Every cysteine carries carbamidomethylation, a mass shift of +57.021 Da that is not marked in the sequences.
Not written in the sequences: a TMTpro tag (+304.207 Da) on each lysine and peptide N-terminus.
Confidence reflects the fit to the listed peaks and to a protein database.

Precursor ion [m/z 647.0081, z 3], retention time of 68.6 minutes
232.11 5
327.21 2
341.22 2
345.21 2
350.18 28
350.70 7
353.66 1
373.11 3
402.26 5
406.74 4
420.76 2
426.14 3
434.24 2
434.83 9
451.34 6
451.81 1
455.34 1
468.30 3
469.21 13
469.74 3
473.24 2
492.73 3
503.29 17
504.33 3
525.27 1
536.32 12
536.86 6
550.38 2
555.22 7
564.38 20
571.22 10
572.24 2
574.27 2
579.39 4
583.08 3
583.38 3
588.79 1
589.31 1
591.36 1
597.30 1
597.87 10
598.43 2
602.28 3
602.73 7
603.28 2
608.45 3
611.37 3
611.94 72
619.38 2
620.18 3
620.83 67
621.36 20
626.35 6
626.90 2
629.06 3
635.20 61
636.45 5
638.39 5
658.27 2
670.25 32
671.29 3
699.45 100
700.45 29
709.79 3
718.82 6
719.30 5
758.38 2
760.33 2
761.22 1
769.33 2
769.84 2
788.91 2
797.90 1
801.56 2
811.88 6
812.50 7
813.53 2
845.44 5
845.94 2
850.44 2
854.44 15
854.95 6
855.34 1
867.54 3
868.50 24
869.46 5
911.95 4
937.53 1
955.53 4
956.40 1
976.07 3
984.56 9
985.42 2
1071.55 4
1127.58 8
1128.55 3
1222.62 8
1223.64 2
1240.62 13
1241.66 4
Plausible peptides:
- YDSPTSDGLPVTGIGR	0.99
Monoisotopic mass: 1938.0019 Da
Explained intensity: 70%
Bonds covered: 10 of 15
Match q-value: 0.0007
Observed mass: 1938.002 Da
Specificity: one end was not made by the enzyme
Stretches of unproven order: P4-T5, D7-G8, P10-V11, G13-I14, G15-R16
Explained peaks: 232.11: y2, 350.18: y7(2+), 402.26: y4, 406.74: y8(2+), 468.30: b1, 492.73: y10(2+), 503.29: y5, 504.33: y5 isotope, 536.32: y11(2+), 564.38: b8(2+), 583.38: b2, 611.94: b9-18(2+), 620.83: b9(2+), 635.20: y13(2+), 670.25: b3, 671.29: b3 isotope, 699.45: y7, 700.45: y7 isotope, 812.50: y8, 813.53: y8 isotope, 854.44: b14(2+), 868.50: b5, 955.53: b6, 956.40: b6 isotope, 984.56: y10, 985.42: y10 isotope, 1071.55: y11, 1127.58: b8, 1128.55: b8 isotope, 1222.62: b9-18, 1223.64: b9-18 isotope, 1240.62: b9, 1241.66: b9 isotope

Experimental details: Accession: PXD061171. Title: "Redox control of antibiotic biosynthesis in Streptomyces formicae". Taxon: Streptomyces formicae. The sample: material: whole-cell biomass; medium: SFM agar; time: 5 days growth. The digesting enzyme was trypsin. Run on Orbitrap Eclipse, fragmented with CID. Fragment masses are of low resolution, good to about 0.5 m/z.